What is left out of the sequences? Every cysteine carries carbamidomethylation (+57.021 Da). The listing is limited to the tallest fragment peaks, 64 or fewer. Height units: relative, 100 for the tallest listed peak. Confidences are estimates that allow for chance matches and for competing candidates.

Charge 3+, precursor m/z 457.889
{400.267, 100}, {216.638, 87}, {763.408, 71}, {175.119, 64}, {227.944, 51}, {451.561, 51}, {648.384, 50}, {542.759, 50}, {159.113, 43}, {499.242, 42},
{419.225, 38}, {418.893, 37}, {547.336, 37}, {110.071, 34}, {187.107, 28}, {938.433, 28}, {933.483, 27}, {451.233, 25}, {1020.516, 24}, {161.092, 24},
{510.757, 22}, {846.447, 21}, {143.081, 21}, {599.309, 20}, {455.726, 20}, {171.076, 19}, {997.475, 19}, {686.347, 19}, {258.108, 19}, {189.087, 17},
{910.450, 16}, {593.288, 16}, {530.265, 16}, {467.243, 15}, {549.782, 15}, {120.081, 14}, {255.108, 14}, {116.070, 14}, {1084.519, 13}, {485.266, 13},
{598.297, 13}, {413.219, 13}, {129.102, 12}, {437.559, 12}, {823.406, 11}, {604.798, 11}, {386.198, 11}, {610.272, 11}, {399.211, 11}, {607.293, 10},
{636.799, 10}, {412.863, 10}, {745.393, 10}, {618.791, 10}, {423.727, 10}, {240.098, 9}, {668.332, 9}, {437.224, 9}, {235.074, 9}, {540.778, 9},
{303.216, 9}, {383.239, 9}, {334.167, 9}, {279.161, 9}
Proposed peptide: VSTSSM[Oxidation]DTFPKR
Confidence: 0.99
Modifications: oxidation on M6 | Molecular formula: C57H94N16O21S | Calculated mass: 1370.6500 Da | Share of listed intensity explained: 55% | Termini: one end was not made by the enzyme
Interpreted peaks:
{400.267, 100} y3, {216.638, 87} ?, {763.408, 71} y6, {175.119, 64} y1, {227.944, 51} ?, {451.561, 51} ?, {648.384, 50} y5, {542.759, 50} y9(2+), {159.113, 43} a2, {499.242, 42} y8(2+),
{419.225, 38} ?, {418.893, 37} ?, {547.336, 37} y4, {110.071, 34} ?, {187.107, 28} b2, {938.433, 28} ?, {933.483, 27} y8-CH4SO, {451.233, 25} ?, {1020.516, 24} y9-CH4SO, {161.092, 24} int ST-CO,
{510.757, 22} y9-CH4SO(2+), {846.447, 21} y7-CH4SO, {143.081, 21} ?, {599.309, 20} ?, {455.726, 20} y7(2+), {171.076, 19} int ST-H2O, {997.475, 19} y8, {686.347, 19} ?, {258.108, 19} ?, {189.087, 17} int ST,
{910.450, 16} y7, {593.288, 16} y10(2+), {530.265, 16} ?, {467.243, 15} y8-CH4SO(2+), {549.782, 15} ?, {120.081, 14} imm(F), {255.108, 14} ?, {116.070, 14} ?, {1084.519, 13} y9, {485.266, 13} ?,
{598.297, 13} ?, {413.219, 13} ?, {129.102, 12} ?, {437.559, 12} ?, {823.406, 11} ?, {604.798, 11} y11-CH4SO(2+), {386.198, 11} ?, {610.272, 11} ?, {399.211, 11} ?, {607.293, 10} ?,
{636.799, 10} y11(2+), {412.863, 10} ?, {745.393, 10} y6-H2O, {618.791, 10} ?, {423.727, 10} y7-CH4SO(2+), {240.098, 9} ?, {668.332, 9} ?, {437.224, 9} ?, {235.074, 9} int SM[Oxidation], {540.778, 9} ?,
{303.216, 9} y2, {383.239, 9} y3-NH3, {334.167, 9} ?, {279.161, 9} ?

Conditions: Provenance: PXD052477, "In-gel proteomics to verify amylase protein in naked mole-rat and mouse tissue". The study covers Mus musculus and Heterocephalus glaber. Sample details: extract: in-gel tryptic digest. Protein digestion was performed with trypsin. Instrument: Orbitrap Exploris 480; fragmentation: HCD.